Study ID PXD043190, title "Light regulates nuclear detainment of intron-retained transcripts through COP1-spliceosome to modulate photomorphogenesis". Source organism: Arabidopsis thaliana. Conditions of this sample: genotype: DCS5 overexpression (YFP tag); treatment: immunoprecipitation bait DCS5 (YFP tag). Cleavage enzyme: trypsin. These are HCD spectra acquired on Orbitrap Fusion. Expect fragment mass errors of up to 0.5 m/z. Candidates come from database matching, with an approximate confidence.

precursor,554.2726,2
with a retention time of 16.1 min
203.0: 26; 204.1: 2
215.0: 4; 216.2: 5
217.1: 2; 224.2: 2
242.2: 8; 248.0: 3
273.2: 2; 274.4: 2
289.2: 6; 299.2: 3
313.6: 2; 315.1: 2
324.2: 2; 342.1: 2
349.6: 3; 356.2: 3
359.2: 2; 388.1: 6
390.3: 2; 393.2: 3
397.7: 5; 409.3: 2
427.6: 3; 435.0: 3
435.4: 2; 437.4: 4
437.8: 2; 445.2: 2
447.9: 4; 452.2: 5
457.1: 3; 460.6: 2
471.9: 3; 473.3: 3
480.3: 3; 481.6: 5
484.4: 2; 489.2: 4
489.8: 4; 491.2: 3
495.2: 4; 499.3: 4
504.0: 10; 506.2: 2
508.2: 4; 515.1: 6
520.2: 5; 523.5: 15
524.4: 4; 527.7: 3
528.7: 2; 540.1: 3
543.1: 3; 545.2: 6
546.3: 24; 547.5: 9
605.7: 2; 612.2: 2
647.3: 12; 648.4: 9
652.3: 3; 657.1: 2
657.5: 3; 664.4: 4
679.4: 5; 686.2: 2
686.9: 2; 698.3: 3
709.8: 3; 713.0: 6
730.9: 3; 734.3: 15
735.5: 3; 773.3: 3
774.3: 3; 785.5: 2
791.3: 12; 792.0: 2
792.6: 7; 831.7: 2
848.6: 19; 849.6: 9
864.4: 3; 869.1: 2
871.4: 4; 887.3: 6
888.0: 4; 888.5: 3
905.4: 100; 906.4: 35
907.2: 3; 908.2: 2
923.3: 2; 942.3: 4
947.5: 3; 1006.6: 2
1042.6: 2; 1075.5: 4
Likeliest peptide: TTGGGSTGTVRN (99%)
Modified residues: none
Molecular formula: C42H74N16O19
Explained intensity: 48%
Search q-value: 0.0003
Peak annotations: {"489.2": "y4", "546.3": "y5", "647.3": "y6", "734.3": "y7", "791.3": "y8", "848.6": "y9", "905.4": "y10", "504.0": "y11^2", "203.0": "b2", "242.2": "b3-H2O", "356.2": "b5-H2O", "735.5": "y7 isotope", "849.6": "y9 isotope", "906.4": "y10 isotope"}